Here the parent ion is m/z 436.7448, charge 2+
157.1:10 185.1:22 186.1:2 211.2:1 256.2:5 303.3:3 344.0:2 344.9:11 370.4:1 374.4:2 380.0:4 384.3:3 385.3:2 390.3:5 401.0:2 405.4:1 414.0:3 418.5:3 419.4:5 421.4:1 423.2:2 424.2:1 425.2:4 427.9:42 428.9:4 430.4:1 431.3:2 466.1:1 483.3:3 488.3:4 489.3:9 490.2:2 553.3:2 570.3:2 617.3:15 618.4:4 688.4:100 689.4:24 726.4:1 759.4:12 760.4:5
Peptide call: IAAQVNEK, probability 0.99
Modified residues: none | Precursor mass error: -1.5 ppm | Explained intensity: 84% | Backbone bonds with an ion: 6 of 7 | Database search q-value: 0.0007 | Observed mass: 871.475 Da | Residues the ladder does not order: N6-E7
Fragment matches: 390.3 (y3), 489.3 (y4), 617.3 (y5), 688.4 (y6), 344.9 (y6^2), 759.4 (y7), 185.1 (b2), 256.2 (b3), 384.3 (b4), 483.3 (b5), 726.4 (b7), 157.1 (a2), 427.9 (parent-H2O^2), 490.2 (y4 13C), 618.4 (y5 13C), 689.4 (y6 13C), 760.4 (y7 13C)

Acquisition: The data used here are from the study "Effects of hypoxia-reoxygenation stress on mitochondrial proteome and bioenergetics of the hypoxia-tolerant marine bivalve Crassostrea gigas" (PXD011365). Taxonomy: Magallana gigas. Conditions of this sample: material: gill mitochondria; extract: phosphoprotein-enriched mitochondrial proteins. Cleavage enzyme: trypsin. Low-resolution MS/MS; allow 0.5 m/z on fragment masses.